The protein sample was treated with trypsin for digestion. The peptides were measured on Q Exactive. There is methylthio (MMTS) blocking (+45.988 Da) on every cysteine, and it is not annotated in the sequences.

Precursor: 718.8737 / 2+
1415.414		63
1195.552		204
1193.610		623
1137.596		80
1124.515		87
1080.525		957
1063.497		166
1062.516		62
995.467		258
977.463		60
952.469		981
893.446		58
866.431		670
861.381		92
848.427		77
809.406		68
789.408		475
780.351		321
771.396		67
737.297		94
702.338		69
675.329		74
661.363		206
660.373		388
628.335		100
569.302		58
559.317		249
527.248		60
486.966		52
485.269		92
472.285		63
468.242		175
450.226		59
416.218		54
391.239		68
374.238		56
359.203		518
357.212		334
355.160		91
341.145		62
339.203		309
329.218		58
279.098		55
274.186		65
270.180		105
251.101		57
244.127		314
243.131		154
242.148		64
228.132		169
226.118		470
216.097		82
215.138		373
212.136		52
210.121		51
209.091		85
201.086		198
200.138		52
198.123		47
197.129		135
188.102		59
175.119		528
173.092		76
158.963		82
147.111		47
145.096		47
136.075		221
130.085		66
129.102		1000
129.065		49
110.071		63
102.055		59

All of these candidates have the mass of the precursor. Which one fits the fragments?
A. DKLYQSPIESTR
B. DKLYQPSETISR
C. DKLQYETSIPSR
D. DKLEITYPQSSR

Answer: C

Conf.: high
Labelled peaks:
952.469  y8
1080.525  y9
1193.610  y10
175.119  y1
359.203  y3
789.408  y7
226.118  b2-H2O
660.373  y6
357.212  b3
244.127  b2
339.203  b3-H2O
559.317  y5
136.075  imm Y
661.363  y11 2+
468.242  b4-NH3
1063.497  y9-NH3
485.269  b4
771.396  y7-H2O
242.148  internal LQ
472.285  y4
1062.516  y9-H2O
102.055  imm E
329.218  a3